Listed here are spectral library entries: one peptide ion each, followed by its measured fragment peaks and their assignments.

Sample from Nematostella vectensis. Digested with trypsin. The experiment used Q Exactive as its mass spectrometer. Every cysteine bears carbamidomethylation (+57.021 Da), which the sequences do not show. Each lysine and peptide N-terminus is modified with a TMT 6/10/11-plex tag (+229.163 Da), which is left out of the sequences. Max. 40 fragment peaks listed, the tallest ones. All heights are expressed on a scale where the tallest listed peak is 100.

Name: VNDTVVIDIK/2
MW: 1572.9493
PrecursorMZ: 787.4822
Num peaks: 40
110.0712 15
120.0805 13
136.0752 13
140.0466 14
175.1185 13
176.1590 18
188.1589 10
230.1694 100 tag ion
248.1798 7
301.2426 14 a1
303.2220 6
329.2372 19 b1
331.2169 19
376.2745 40 y1
430.2851 15
443.2793 6 b2
489.3583 63 y2
541.3896 6
558.3063 42 b3
604.3849 12 y3
609.3328 7
659.3546 14 b4
672.4104 12
715.4532 9
717.4689 13 y4
757.8750 12
758.4258 18 b5
816.5348 12 y5
857.4902 20 b6
933.4869 10
961.4808 10
970.5763 9 b7
1016.6514 12 y7
1032.5172 9
1085.6008 32 b8
1198.6820 6 b9
1245.7253 8 y9
1415.8113 7
1416.8263 24
1555.9420 8
How sure: 0.99

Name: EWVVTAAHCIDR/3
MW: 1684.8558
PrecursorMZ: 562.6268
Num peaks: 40
110.0712 92 Imm-H
112.0869 6 Imm-R-NH3
145.0965 5 TA-CO internal
155.0922 5
158.0919 6 y1-NH3
171.0758 8
173.0916 7 TA internal
175.1183 73 y1
181.1077 5 AH-CO internal
183.1122 21
209.1026 12 AH internal
230.1694 14 tag ion
246.1262 11
273.1183 5 y2-NH3
290.1451 5 y2
298.0959 10 HC internal
359.2114 31 b1
369.1329 5 AHC internal
376.2748 5
403.2287 15 y3
515.3053 7
517.2947 20 a2
526.2067 6 HCID internal
545.2902 82 b2
546.2313 7 y4-NH3
546.3435 16
616.3635 29 a3
644.3583 100 b3
700.3171 75 y5
743.4263 38 b4
771.3535 33 y6
826.4635 28 b5-H2O
842.3901 29 y7
844.4733 26 b5
897.5001 8 b6-H2O
915.5101 11 b6
943.4380 38 y8
986.5482 11 b7
1042.5057 11 y9
1123.6193 11
How sure: 0.99

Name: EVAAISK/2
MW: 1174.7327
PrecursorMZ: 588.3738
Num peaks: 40
112.0869 8
115.0865 6
120.0806 8
136.0752 21
158.0919 7
175.1183 25
176.1590 15
188.1589 15
230.1693 100 tag ion
255.1442 15
328.1602 13
331.2162 13 a1
359.2112 36 b1
365.2371 9
376.2744 16 y1
393.2321 11
430.2847 7 a2
458.2794 19 b2
463.3060 25 y2
485.3268 6
513.3220 9
529.3167 18 b3
576.3895 12 y3
600.3531 30 b4
647.4264 16 y4
662.3228 7
713.4373 15 b5
718.4631 22 y5
782.3810 8
800.4672 5 b6
817.5315 16 y6
831.4598 8
904.4441 5
946.4708 14
946.5724 8
1000.4816 8
1017.5005 23
1017.6094 12
1018.4984 50
1018.6058 57
How sure: 0.99